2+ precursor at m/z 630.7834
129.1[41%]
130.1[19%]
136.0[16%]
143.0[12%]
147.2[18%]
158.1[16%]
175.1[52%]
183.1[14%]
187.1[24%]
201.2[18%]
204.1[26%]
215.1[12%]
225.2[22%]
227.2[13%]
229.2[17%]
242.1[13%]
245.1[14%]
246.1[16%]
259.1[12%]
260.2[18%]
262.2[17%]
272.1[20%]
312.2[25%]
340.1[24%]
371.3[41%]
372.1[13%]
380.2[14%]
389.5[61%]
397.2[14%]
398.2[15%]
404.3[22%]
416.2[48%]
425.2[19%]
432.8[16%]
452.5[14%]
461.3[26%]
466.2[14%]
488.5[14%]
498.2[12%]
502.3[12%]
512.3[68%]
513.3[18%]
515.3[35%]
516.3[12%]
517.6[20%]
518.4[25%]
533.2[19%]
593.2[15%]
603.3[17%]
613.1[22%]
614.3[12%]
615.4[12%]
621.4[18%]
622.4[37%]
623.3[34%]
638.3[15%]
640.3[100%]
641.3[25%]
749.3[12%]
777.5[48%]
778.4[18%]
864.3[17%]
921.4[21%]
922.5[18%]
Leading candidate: (-nh3)-QDIGSHQSYSR
P(correct): 99%
Mods: ammonia loss on the N-terminus
Molecular formula: C52H77N17O20
Intensity explained: 48%
Backbone bonds with an ion: 9 of 10
Taxon: Mus musculus
Measured neutral mass: 1259.552 Da
Order not shown by the fragments: Q1-D2
Marked peaks:
| m/z | ion |
|---|---|
| 136.0 | Imm-Y |
| 158.1 | y1-NH3 |
| 175.1 | y1 |
| 227.2 | b2 |
| 245.1 | y2-NH3 |
| 262.2 | y2 |
| 312.2 | a3 |
| 340.1 | b3 |
| 380.2 | b4-NH3 |
| 389.5 | y6^2 |
| 397.2 | b4 |
| 425.2 | y3 |
| 432.8 | y7^2 |
| 461.3 | y8^2 |
| 466.2 | b5-H2O |
| 512.3 | y4 |
| 513.3 | y4+i |
| 603.3 | b6-H2O |
| 621.4 | b6 |
| 640.3 | y5 |
| 641.3 | y5+i |
| 749.3 | b7 |
| 777.5 | y6 |
| 778.4 | y6+i |
| 864.3 | y7 |
| 921.4 | y8 |

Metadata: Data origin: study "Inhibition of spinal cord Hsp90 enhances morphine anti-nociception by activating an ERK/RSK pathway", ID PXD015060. Sample origin: Mus musculus. Recorded on Orbitrap Fusion Lumos. Fragment masses are of low resolution, good to about 0.5 m/z.